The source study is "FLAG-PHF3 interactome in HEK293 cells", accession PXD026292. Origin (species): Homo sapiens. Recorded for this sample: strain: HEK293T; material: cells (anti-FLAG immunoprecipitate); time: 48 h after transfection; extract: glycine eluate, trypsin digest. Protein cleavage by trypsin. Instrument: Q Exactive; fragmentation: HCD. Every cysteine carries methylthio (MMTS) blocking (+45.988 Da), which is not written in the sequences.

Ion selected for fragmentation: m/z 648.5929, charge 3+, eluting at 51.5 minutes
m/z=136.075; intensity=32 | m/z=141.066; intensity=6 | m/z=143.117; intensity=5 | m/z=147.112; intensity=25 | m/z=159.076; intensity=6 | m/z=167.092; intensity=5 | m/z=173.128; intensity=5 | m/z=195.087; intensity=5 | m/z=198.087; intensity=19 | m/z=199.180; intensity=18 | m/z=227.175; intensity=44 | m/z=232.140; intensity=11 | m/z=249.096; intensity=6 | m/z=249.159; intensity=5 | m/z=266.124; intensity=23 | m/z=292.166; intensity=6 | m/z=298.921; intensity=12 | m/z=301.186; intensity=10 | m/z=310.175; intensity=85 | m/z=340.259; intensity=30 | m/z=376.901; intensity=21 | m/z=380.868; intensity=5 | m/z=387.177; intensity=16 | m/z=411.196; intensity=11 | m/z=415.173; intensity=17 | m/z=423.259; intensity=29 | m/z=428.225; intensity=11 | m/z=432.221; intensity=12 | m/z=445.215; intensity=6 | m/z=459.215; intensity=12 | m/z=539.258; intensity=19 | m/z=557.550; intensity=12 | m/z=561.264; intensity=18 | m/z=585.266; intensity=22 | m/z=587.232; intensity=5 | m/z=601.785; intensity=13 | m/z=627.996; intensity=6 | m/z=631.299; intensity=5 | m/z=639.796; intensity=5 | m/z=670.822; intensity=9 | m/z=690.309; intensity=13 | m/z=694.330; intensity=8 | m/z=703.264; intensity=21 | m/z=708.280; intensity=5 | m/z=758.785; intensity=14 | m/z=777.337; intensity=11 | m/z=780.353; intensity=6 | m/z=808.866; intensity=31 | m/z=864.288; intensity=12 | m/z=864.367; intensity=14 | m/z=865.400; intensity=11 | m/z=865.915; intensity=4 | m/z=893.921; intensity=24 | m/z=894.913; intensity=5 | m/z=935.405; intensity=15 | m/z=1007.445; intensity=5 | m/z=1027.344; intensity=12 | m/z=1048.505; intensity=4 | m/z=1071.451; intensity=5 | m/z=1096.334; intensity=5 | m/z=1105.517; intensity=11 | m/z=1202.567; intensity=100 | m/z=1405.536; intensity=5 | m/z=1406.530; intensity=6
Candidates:
1. SSVHQPGSHYCQGCAYK: 99%
Chemical formula: C80H118N24O25S4 | Intensity explained: 28% | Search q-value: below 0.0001 | Protein match: Cysteine-rich PDZ-binding protein (CRIPT, Q9P021) | Species: Homo sapiens | Order not fixed by the main ion series: S1-V3, P6-S8, C11-Q12, G13-A15
Identified fragments: 136.075 (imm(Y)); 147.112 (y1); 292.166 (y2-H2O); 310.175 (y2); 411.196 (b4); 459.215 (b9++); 539.258 (b5); 557.550 (y14+++); 587.232 (y5); 703.264 (y12++); 758.785 (y13-NH3++); 780.353 (b8); 864.288 (y7); 1027.344 (y8)